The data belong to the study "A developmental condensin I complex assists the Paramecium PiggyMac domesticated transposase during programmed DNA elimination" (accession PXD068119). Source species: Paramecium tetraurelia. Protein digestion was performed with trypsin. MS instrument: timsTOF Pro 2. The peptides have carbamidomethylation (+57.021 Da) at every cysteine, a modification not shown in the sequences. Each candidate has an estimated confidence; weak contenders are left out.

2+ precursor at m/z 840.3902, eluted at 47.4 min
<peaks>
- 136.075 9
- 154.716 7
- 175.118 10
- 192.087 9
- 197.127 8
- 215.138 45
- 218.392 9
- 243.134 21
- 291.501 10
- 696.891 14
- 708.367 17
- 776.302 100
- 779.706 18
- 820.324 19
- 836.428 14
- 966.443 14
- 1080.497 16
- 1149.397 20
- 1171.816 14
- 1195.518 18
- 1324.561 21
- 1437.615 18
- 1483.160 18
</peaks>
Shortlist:
1. EIIEDDEQYEQIR (firm)
Mods: none; Chemical formula: C71H110N18O29; Matched intensity: 38%; Cleavages seen: 7 of 12; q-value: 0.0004; Protein match: Chromo domain-containing protein (GSPATT00026339001, A0EFC5); Residues: 67-79; Organism: Paramecium tetraurelia
Annotation: 136.075 (Imm-Y), 175.118 (y_1), 215.138 (a_2), 243.134 (b_2), 708.367 (y_5), 836.428 (y_6), 1080.497 (y_8), 1195.518 (y_9), 1324.561 (y_10)